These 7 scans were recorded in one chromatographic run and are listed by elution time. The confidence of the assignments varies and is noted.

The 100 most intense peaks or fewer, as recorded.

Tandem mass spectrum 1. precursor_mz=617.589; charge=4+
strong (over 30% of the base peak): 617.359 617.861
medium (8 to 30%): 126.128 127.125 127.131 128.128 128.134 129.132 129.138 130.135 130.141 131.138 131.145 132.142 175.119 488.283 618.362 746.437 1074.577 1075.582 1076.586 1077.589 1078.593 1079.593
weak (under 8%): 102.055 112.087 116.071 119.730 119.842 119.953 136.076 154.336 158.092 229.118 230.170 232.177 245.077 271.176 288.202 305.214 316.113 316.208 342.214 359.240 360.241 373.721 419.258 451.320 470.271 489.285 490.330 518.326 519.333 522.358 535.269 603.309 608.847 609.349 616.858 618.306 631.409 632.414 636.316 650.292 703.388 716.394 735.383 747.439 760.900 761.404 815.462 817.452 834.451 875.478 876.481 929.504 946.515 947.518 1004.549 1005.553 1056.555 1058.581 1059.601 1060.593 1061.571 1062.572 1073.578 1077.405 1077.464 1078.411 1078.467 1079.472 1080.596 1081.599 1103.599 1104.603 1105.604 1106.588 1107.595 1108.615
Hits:
- [TMTpro]-DDTVVLDGAGDK[TMTpro]QAIGER (good, 90%)
Modifications: a TMTpro tag on the N-terminus and a TMTpro tag on K12 | Calculated mass: 2466.3211 Da | Cleavages seen: 7 of 17 | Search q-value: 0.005
What each peak is: 102.06 E immonium; 112.09 R-NH3 immonium; 126.13 tag reporter; 127.13 tag reporter; 127.13 tag reporter; 128.13 tag reporter; 128.13 tag reporter; 129.13 tag reporter; 129.14 tag reporter; 130.14 tag reporter; 130.14 tag reporter; 131.14 tag reporter; 131.15 tag reporter; 132.14 tag reporter; 158.09 y1-NH3; 175.12 y1; 305.21 tag ion; 535.27 b2; 636.32 b3; 703.39 y11++; 735.38 b4; 760.90 y12++; 761.40 y12++ 13C; 817.45 y13++; 834.45 b5; 1073.58 b16-H2O++
Probably co-isolated: [TMTpro]-NVIDEAIR (2+, m/z 617.36): 288.20 y2; 359.24 y3; 488.28 y4; 518.33 b2; 603.31 y5; 631.41 b3; 716.39 y6; 746.44 b4; 815.46 y7; 875.48 b5; 946.52 b6; 1059.60 b7

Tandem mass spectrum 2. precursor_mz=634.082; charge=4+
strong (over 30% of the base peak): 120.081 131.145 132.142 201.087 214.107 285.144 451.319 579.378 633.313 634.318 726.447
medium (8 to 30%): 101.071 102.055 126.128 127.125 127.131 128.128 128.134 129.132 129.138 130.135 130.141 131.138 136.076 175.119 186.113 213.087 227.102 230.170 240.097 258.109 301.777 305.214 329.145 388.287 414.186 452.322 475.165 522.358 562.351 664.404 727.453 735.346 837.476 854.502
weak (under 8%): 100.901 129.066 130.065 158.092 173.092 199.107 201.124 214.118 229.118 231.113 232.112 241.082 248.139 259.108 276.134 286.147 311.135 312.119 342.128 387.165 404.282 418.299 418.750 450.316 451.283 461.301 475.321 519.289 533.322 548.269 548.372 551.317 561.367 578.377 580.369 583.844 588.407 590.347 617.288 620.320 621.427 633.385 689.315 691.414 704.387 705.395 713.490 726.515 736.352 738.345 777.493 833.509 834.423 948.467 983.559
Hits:
- [TMTpro]-AEDDVNFYQTVNPDVAK[TMTpro] (firm, 99%)
Modifications: a TMTpro tag on the N-terminus and a TMTpro tag on K17 | Calculated mass: 2532.2993 Da | Cleavages seen: 8 of 16 | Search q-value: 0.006
What each peak is: 101.07 Q immonium; 102.06 E immonium; 120.08 F immonium; 126.13 tag reporter; 127.13 tag reporter; 127.13 tag reporter; 128.13 tag reporter; 128.13 tag reporter; 129.13 tag reporter; 129.14 tag reporter; 130.14 tag reporter; 130.14 tag reporter; 131.14 tag reporter; 131.15 tag reporter; 132.14 tag reporter; 136.08 Y immonium; 305.21 tag ion; 329.15 internal DVN; 451.32 y1; 452.32 y1 13C; 522.36 y2; 620.32 b3; 621.43 y3; 735.35 b4; 736.35 b4 13C; 833.51 y5; 834.42 b5; 948.47 b6

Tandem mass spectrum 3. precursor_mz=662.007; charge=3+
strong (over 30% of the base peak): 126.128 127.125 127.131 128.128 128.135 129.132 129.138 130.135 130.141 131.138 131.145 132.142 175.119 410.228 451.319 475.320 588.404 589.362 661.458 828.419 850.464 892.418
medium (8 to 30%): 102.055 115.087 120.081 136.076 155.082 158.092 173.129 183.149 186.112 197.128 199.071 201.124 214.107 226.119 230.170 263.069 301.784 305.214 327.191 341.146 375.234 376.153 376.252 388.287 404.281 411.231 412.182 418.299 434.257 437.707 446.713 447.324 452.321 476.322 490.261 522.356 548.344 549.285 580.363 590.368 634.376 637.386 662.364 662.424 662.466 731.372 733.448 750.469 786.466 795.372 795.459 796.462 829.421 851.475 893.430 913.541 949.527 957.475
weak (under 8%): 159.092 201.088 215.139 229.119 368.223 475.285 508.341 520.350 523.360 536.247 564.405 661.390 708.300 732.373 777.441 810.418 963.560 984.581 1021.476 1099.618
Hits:
- [TMTpro]-AVLM[Oxidation]DLEPGTM[Oxidation]DSLR (tentative, 50%)
- [TMTpro]-AVLM[Oxidation]DLEPGTM[Oxidation]DSIR (tentative, 50%)
Mass alone cannot separate the I and L versions.
What each peak is (first sequence): 102.06 E immonium; 126.13 tag reporter; 127.13 tag reporter; 127.13 tag reporter; 128.13 tag reporter; 128.14 tag reporter; 129.13 tag reporter; 129.14 tag reporter; 130.14 tag reporter; 130.14 tag reporter; 131.14 tag reporter; 131.15 tag reporter; 132.14 tag reporter; 158.09 y1-NH3; 175.12 y1; 305.21 tag ion; 375.23 y3; 376.15 internal LM[Oxidation]D; 376.25 b1; 437.71 y8-H2O++; 446.71 y8++; 447.32 a2; 475.32 b2; 476.32 b2 13C; 490.26 y4; 588.40 b3; 731.37 y7-CH4SO; 732.37 y7-CH4SO 13C; 786.47 b5-CH4SO; 795.37 y7; 828.42 y8-CH4SO; 829.42 y8-CH4SO 13C; 850.46 b5; 851.48 b5 13C; 892.42 y8; 893.43 y8 13C

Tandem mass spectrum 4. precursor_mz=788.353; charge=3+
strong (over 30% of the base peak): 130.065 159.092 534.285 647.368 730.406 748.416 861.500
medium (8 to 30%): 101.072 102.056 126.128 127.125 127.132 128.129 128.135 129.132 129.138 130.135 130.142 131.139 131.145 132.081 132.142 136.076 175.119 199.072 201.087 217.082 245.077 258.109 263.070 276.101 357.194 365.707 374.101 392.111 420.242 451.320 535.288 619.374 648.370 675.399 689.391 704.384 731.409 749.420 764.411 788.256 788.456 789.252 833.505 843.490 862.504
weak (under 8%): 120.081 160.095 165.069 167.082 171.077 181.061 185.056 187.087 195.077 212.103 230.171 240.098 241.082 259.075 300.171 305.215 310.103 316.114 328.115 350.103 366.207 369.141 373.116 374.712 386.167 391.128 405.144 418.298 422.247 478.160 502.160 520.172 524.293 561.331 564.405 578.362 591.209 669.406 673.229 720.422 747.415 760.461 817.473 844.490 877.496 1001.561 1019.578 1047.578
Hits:
- [TMTpro]-DNLTLWTSDM[Oxidation]QEQM[Oxidation]DEA (good, 90%)
Modifications: a TMTpro tag on the N-terminus, oxidation on M10 and oxidation on M14 | Calculated mass: 2362.0265 Da | Cleavages seen: 6 of 16 | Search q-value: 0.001
What each peak is: 101.07 Q immonium; 102.06 E immonium; 126.13 tag reporter; 127.13 tag reporter; 127.13 tag reporter; 128.13 tag reporter; 128.14 tag reporter; 129.13 tag reporter; 129.14 tag reporter; 130.14 tag reporter; 130.14 tag reporter; 131.14 tag reporter; 131.15 tag reporter; 132.14 tag reporter; 159.09 W immonium; 160.10 W immonium 13C; 201.09 y2-H2O; 217.08 internal DE-CO; 240.10 internal QE-H2O; 245.08 internal DE; 258.11 internal QE; 263.07 internal DM[Oxidation]; 276.10 internal M[Oxidation]Q; 300.17 internal LW; 305.22 tag ion; 316.11 y3-H2O; 350.10 internal SDM[Oxidation]; 374.10 internal M[Oxidation]DE-H2O; 386.17 internal QEQ; 391.13 internal DM[Oxidation]Q; 392.11 internal M[Oxidation]DE; 405.14 internal M[Oxidation]QE; 420.24 b1; 478.16 internal SDM[Oxidation]Q; 520.17 internal DM[Oxidation]QE; 534.29 b2; 535.29 b2 13C; 591.21 y5-H2O; 619.37 a3; 647.37 b3; 648.37 b3 13C; 720.42 a4; 730.41 b4-H2O; 731.41 b4-H2O 13C; 748.42 b4; 749.42 b4 13C; 833.51 a5; 843.49 b5-H2O; 844.49 b5-H2O 13C; 861.50 b5; 862.50 b5 13C; 1019.58 a6; 1047.58 b6

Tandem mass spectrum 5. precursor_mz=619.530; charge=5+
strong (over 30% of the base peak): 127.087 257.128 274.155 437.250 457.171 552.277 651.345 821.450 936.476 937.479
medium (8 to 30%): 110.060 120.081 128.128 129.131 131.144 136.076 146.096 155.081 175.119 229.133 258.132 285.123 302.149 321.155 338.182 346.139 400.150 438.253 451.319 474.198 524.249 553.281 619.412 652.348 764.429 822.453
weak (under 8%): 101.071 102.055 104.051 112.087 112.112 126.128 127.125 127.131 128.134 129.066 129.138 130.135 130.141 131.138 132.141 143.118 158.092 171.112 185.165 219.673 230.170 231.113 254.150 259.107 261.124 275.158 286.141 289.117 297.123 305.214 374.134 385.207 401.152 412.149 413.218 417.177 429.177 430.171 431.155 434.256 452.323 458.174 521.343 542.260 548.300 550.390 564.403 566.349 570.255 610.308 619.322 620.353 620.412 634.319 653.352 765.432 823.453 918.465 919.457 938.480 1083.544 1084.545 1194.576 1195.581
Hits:
- [TMTpro]-ENTEGEYAGLEHEVVPGVVESLK[TMTpro] (good, 90%)
Modifications: a TMTpro tag on the N-terminus and a TMTpro tag on K23 | Calculated mass: 3092.6163 Da | Cleavages seen: 4 of 22 | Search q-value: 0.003
What each peak is: 102.06 E immonium; 126.13 tag reporter; 127.13 tag reporter; 127.13 tag reporter; 128.13 tag reporter; 128.13 tag reporter; 129.13 tag reporter; 129.14 tag reporter; 130.14 tag reporter; 130.14 tag reporter; 131.14 tag reporter; 131.14 tag reporter; 132.14 tag reporter; 136.08 Y immonium; 305.21 tag ion; 434.26 b1; 451.32 y1; 452.32 y1 13C; 548.30 b2; 564.40 y2

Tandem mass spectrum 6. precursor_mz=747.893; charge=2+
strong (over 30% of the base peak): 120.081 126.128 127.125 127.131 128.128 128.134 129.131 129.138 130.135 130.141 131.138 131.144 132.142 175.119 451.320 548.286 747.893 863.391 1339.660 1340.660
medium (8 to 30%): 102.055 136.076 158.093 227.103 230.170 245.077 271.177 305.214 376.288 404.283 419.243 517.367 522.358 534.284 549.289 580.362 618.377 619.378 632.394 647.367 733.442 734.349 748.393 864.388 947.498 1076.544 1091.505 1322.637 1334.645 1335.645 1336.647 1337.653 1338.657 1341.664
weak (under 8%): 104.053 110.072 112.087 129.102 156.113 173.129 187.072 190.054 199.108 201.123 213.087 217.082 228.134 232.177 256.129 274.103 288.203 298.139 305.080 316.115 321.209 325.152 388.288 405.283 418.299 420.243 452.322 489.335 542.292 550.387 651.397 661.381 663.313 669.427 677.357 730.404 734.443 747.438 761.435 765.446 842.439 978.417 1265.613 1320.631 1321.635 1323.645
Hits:
- [TMTpro]-VLDEADEMLR (firm, 99%)
Modifications: a TMTpro tag on the N-terminus | Calculated mass: 1493.7720 Da | Cleavages seen: 9 of 9 | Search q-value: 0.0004
What each peak is: 102.06 E immonium; 104.05 M immonium; 112.09 R-NH3 immonium; 126.13 tag reporter; 127.13 tag reporter; 127.13 tag reporter; 128.13 tag reporter; 128.13 tag reporter; 129.13 tag reporter; 129.14 tag reporter; 130.14 tag reporter; 130.14 tag reporter; 131.14 tag reporter; 131.14 tag reporter; 132.14 tag reporter; 158.09 y1-NH3; 175.12 y1; 271.18 y2-NH3; 288.20 y2; 305.21 tag ion; 316.12 internal DEA; 376.29 a1; 404.28 b1; 405.28 b1 13C; 419.24 y3; 420.24 y3 13C; 517.37 b2; 548.29 y4; 549.29 y4 13C; 632.39 b3; 663.31 y5; 733.44 a4; 734.35 y6; 734.44 a4 13C; 747.89 precursor++; 748.39 precursor++ 13C; 761.44 b4; 863.39 y7; 864.39 y7 13C; 947.50 b6; 978.42 y8; 1076.54 b7; 1091.51 y9

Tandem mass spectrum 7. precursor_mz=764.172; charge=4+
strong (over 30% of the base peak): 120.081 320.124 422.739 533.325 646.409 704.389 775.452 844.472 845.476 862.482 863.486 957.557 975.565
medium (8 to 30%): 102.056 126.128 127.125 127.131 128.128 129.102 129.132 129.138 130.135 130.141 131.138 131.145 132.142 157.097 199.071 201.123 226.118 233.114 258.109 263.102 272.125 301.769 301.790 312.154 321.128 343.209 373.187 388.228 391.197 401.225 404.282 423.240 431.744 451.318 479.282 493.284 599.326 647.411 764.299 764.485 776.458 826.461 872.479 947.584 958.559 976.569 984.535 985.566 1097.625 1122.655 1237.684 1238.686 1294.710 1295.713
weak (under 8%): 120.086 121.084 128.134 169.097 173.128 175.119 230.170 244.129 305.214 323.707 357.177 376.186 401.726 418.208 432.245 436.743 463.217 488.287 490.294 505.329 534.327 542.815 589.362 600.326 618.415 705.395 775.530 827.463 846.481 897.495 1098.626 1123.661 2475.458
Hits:
- [TMTpro]-ANVDPALVQEVVFGNVLSANLGQAPAR (firm, 99%)
Modifications: a TMTpro tag on the N-terminus | Calculated mass: 3052.6630 Da | Cleavages seen: 9 of 26 | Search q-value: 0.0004
What each peak is: 102.06 E immonium; 120.08 F immonium; 121.08 F immonium 13C; 126.13 tag reporter; 127.13 tag reporter; 127.13 tag reporter; 128.13 tag reporter; 128.13 tag reporter; 129.13 tag reporter; 129.14 tag reporter; 130.14 tag reporter; 130.14 tag reporter; 131.14 tag reporter; 131.15 tag reporter; 132.14 tag reporter; 175.12 y1; 305.21 tag ion; 343.21 y3; 490.29 b2; 589.36 b3; 599.33 y6; 600.33 y6 13C; 704.39 b4; 705.40 b4 13C; 872.48 b6; 897.50 y9; 985.57 b7

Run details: The origin of the sample is Arabidopsis thaliana. Recorded for this sample: material: seedlings; medium: MS solid medium. Digested with trypsin. The instrument in this experiment was Q Exactive HF; ions were fragmented by HCD.